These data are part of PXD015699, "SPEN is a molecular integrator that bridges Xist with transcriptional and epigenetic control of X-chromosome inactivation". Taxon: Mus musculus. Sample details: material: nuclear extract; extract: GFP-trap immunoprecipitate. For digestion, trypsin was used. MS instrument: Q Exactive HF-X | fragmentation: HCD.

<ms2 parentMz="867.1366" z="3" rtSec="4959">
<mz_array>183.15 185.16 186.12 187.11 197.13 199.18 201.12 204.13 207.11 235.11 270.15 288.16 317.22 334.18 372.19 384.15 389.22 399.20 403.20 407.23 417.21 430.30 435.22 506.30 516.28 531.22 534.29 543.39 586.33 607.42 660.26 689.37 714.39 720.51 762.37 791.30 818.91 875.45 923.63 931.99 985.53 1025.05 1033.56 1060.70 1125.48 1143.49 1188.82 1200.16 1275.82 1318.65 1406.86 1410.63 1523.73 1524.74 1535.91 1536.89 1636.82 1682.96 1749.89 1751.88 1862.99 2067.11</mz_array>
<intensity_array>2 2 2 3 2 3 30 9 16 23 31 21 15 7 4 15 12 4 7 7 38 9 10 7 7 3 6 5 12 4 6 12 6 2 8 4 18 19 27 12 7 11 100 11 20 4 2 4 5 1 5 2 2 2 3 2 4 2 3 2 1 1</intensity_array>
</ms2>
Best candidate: SLSFVPGNDFEMSKHPGLLLILGK [99%]
Modified residues: none
Monoisotopic mass: 2598.3880 Da
Share of listed intensity explained: 69%
Cleavages seen: 14 of 23
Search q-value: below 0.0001
Residues the ladder does not order: S1-L2, P6-D9, S13-K14, P16-L19, G23-K24
Ions assigned: 204.13 y2, 317.22 y3, 430.30 y4, 543.39 y5, 923.63 y9, 1060.70 y10, 1275.82 y12, 1406.86 y13, 1535.91 y14, 1682.96 y15, 1033.56 y19^2, 201.12 b2, 288.16 b3, 435.22 b4, 534.29 b5, 186.12 y2-H2O, 187.11 y2-NH3, 1025.05 y19-NH3^2, 270.15 b3-H2O, 417.21 b4-H2O, 516.28 b5-H2O, 407.23 a4, 506.30 a5, 197.13 internal VP, 207.11 internal SF-CO, 235.11 internal SF, 334.18 internal SFV, 384.15 internal PGND, 531.22 internal PGNDF, 607.42 internal PGLLLI